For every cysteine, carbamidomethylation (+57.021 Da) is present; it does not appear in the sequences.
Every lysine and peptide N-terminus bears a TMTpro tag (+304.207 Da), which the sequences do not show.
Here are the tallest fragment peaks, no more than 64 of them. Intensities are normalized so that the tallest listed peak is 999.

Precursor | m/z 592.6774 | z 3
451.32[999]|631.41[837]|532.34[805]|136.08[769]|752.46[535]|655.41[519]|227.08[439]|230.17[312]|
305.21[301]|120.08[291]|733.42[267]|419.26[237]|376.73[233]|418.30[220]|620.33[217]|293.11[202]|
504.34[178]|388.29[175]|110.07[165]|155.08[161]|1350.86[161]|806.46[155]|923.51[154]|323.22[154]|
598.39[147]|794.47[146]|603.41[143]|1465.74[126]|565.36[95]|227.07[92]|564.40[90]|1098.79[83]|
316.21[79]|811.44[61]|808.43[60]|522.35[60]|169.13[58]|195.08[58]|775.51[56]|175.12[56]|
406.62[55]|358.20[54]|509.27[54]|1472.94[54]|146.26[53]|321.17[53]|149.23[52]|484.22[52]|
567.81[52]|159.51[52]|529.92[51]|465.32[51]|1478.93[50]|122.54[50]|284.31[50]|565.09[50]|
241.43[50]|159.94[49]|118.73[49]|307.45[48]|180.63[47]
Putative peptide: NLVYETPGFK
Chance of being right: 0.99
Mass error: -0.6 ppm
Backbone bonds with an ion: 9 of 9
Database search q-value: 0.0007
Matched peaks:
mz,ion
120.08,immonium F
136.08,immonium Y
155.08,PG internal
293.11,YE internal
305.21,cleaved tag
376.73,y4^2
419.26,b1
451.32,y1
504.34,a2
532.34,b2
598.39,y2
603.41,a3
631.41,b3
655.41,y3
752.46,y4
794.47,b4
923.51,b5

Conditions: Digest: trypsin. For these measurements the instrument was Orbitrap Exploris 480. The software merged each recognised isotope cluster into one peak at charge 1.